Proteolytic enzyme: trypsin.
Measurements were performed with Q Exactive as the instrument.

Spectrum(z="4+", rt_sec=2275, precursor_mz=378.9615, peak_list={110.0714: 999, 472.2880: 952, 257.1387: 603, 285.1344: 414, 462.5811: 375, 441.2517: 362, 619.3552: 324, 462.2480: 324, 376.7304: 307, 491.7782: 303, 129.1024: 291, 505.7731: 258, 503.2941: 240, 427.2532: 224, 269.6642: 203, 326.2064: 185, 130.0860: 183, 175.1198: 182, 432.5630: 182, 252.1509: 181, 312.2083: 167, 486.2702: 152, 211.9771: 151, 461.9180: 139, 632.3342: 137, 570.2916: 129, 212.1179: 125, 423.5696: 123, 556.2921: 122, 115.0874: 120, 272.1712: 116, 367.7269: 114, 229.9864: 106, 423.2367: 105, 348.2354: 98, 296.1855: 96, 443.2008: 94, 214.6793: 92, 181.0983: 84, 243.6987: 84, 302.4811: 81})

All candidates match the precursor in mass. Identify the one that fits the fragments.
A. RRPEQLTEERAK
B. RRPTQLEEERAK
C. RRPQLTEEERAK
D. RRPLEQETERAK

Candidate C. Match counts for b and y ions: 7 for A, 8 for B, 10 for C and 6 for D.

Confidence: 0.99
Fragment assignments: 503.2941 y4 | 252.1509 y4++ | 632.3342 y5 | 269.6642 b4++ | 326.2064 b5++ | 376.7304 b6++ | 441.2517 b7++ | 505.7731 b8++ | 570.2916 b9++ | 432.5630 b10+++ | 129.1024 y1-H2O | 130.0860 y1-NH3 | 486.2702 y4-NH3 | 296.1855 b2-NH3 | 367.7269 b6-H2O++